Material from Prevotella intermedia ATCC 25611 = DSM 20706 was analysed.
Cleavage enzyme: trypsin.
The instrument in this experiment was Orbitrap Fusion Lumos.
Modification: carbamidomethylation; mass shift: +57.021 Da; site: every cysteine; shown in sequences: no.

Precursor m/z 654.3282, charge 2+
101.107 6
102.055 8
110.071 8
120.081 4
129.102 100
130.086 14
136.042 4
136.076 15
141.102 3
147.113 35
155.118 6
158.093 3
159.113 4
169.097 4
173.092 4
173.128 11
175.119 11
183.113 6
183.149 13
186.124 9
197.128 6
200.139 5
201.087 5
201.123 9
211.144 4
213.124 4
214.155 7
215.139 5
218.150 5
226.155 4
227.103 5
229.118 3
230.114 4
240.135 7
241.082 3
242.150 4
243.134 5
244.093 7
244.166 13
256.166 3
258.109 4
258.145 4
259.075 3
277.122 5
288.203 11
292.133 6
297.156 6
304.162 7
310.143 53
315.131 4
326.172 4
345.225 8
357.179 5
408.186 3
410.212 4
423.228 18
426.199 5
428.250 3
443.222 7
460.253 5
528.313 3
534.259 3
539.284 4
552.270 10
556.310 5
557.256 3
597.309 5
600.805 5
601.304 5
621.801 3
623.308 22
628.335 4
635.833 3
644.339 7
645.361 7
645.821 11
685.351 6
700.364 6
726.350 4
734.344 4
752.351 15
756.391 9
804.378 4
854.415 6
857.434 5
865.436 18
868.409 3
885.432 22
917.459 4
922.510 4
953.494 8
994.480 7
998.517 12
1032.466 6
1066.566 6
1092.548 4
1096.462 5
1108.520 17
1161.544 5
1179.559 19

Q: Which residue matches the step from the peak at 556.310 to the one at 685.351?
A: The two peaks differ by 129.041; this matches glutamate (E), residue mass 129.043.

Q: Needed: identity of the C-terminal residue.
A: That is lysine (K).

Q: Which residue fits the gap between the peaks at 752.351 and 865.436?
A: Subtraction gives 113.085, which matches the residue mass of leucine or isoleucine (L/I) (113.084).

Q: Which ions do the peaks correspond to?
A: 147.11 y1 +K, 310.14 y2 +M[+31.9898], 423.23 y3 +I, 552.27 y4 +E, 623.31 y5 +A, 752.35 y6 +E, 865.44 y7 +L, 994.48 y8 +E, 1108.52 y9 +N, 1179.56 y10 +A, 200.14 b2 +KA, 443.22 b4 +NE, 556.31 b5 +L, 685.35 b6 +E, 756.39 b7 +A, 885.43 b8 +E, 998.52 b9 +I, 1161.54 b10 +M[+31.9898], 129.10 y1-H2O, 130.09 y1-NH3, 292.13 y2-H2O, 534.26 y4-H2O, 734.34 y6-H2O, 183.11 b2-NH3, 297.16 b3-NH3, 426.20 b4-NH3, 539.28 b5-NH3, 868.41 b8-NH3, 101.11 a1, 528.31 a5, 857.43 a8, 645.82 prec-NH3++, 173.09 int EA-CO, 201.09 int EA, 215.14 int EL-CO, 243.13 int EL, 244.09 int NE, 277.12 int IM[+31.9898], 315.13 int ANE, 357.18 int NEL, 102.06 imm. E

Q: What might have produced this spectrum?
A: KANELEAEIM[+31.9898]K (confidence 90%)

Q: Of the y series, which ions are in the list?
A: y1, y2, y3, y4, y5, y6, y7, y8, y9 and y10.